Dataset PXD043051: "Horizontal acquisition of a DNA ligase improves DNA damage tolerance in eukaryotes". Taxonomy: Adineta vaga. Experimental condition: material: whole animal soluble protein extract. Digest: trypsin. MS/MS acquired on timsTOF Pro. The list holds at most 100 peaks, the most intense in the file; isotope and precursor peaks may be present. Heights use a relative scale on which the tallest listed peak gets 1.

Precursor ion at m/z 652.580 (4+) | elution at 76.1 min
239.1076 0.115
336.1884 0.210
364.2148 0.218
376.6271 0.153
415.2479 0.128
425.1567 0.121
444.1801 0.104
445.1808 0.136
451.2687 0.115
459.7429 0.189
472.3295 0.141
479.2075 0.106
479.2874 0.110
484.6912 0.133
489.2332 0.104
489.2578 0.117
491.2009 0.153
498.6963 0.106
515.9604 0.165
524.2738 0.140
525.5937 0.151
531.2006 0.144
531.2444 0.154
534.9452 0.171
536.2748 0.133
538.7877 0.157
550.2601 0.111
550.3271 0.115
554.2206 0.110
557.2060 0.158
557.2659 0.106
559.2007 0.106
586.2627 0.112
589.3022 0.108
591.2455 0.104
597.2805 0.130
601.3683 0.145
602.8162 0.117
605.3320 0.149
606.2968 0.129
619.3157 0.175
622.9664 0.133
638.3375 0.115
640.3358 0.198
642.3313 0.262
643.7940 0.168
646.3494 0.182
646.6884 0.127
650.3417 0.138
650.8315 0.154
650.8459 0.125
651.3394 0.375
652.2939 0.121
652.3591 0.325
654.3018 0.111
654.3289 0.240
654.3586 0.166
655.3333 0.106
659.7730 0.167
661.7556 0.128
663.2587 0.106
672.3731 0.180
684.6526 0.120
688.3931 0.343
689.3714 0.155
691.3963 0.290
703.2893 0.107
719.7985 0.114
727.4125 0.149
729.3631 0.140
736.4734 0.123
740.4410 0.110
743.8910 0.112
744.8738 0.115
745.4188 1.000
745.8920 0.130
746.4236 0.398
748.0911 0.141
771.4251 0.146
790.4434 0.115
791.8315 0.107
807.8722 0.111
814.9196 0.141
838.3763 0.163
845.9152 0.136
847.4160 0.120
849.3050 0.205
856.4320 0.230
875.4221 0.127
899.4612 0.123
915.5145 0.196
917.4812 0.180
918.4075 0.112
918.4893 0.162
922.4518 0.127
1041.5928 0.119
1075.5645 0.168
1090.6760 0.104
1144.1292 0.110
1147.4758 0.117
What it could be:
  THHLVTVEFGWPQC[Propionamide]GVGSEIIAR, 35%
Neutral mass: 2606.291 Da
Annotation: 472.33 = y4; 601.37 = y5 +E; 688.39 = y6 +S; 745.42 = y7 +G; 1075.56 = y10 +C[Propionamide]GV; 650.83 = y12++ +PQ; 743.89 = y13++ +W; 845.92 = y15++ +FG; 489.26 = b4; 689.37 = b6 +VT; 917.48 = b8 +VE; 654.33 = b11++ +FGW; 727.41 = y7-H2O; 364.21 = y7-H2O++; 642.33 = y12-NH3++; 336.19 = b6-H2O++; 899.46 = b8-H2O; 451.27 = int. HLVT; 746.42 = y7 iso1; 918.49 = b8 iso1